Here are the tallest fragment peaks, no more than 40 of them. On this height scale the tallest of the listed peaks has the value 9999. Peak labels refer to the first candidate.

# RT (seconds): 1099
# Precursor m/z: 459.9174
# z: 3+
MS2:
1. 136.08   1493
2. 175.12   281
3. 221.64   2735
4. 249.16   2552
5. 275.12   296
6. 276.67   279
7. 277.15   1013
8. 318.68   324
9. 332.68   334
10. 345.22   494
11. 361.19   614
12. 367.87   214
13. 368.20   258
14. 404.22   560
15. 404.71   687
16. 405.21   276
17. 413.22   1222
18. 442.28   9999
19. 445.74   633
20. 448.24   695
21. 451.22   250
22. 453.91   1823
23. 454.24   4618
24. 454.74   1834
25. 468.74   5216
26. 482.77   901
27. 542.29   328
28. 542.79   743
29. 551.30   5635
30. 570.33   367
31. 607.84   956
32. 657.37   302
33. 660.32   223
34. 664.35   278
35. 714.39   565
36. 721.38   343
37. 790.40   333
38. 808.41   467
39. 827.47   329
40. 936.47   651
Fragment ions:
y(1)+: 175.12
y(3)+: 345.22
y(4)+: 442.28
y(4)++: 221.64
y(5)+: 570.33
y(6)+: 657.37
y(7)+: 714.39
y(8)+: 827.47
y(9)++: 482.77
y(10)++: 551.30
y(10)+++: 367.87
y(11)++: 607.84
b(2)+: 277.15
b(5)+: 664.35
b(5)++: 332.68
b(6)+: 721.38
b(6)++: 361.19
b(7)+: 808.41
b(7)++: 404.71
b(8)+: 936.47
b(8)++: 468.74
y(10)-H2O++: 542.29
y(10)-NH3++: 542.79
b(7)-H2O+: 790.40
a(2)+: 249.16
prec-H2O+++: 453.91
prec-NH3+++: 454.24
int. HH: 275.12
immonium Y: 136.08
y(10)+++ iso1: 368.20
Leading candidate: YLHHLGSQPAVR
Assignment confidence: 0.99
Runners-up: none in contention
Chemical formula: C62H96N20O16 | Theoretical neutral mass: 1376.7313 Da | Precursor mass error: -0.7 ppm | Explained intensity: 88% | Bonds covered: 10 of 11 | Residues whose order the peaks leave open: A10-V11

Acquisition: Recorded for this sample: run type: standard. The method of fragmentation was HCD. The sample consists of synthetic peptides.